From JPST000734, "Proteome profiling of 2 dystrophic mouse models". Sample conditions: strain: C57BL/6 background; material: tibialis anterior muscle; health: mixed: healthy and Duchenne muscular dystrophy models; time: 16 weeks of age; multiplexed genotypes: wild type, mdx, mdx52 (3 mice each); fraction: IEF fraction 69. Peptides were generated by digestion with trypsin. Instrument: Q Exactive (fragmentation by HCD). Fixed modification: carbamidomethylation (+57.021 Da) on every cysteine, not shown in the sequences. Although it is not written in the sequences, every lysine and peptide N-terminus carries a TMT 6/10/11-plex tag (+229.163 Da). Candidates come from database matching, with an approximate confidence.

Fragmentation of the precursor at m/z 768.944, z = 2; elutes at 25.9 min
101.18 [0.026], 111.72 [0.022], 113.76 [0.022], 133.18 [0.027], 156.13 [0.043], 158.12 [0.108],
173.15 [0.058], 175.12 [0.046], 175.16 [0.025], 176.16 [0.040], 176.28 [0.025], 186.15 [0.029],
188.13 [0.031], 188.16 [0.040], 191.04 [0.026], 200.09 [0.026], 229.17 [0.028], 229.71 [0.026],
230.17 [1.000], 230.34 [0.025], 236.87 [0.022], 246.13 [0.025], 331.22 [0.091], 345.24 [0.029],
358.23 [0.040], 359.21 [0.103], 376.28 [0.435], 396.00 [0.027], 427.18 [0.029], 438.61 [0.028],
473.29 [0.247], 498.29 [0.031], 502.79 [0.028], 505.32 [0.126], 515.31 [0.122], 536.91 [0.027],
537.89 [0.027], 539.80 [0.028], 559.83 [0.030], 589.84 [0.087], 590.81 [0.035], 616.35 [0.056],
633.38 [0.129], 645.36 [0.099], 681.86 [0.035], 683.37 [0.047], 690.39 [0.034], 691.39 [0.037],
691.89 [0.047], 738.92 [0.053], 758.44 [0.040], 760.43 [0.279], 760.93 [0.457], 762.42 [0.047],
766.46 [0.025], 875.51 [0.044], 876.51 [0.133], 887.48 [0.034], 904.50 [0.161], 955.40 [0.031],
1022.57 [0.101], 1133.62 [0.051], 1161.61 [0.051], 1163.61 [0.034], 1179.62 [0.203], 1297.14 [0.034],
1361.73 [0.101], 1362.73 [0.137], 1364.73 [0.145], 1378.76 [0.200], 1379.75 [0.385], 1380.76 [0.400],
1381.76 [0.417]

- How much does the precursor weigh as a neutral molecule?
  The expression (m/z − 1.00728) × 2 evaluates to 1535.873 Da.

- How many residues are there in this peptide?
  It contains 8 residues.

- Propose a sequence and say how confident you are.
  ERFIEQEK (confidence 99%)

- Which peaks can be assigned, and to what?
  intact tag 230.17; precursor-NH3++ 13C 760.93; y1 376.28; precursor-NH3++ 760.43; b5 904.50; y3 633.38; y2 505.32; b2 515.31; b1 359.21; y6 1022.57; b3-NH3 645.36; a1 331.22; y7++ 589.84; y3-NH3 616.35; a7 1133.62; b7 1161.61; y4 762.42; y5 875.51; b4-NH3 758.44; b5-NH3 887.48; b2-NH3 498.29

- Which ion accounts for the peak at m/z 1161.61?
  m/z 1161.61: b7, the first 7 residues (ERFIEQE), charge 1+.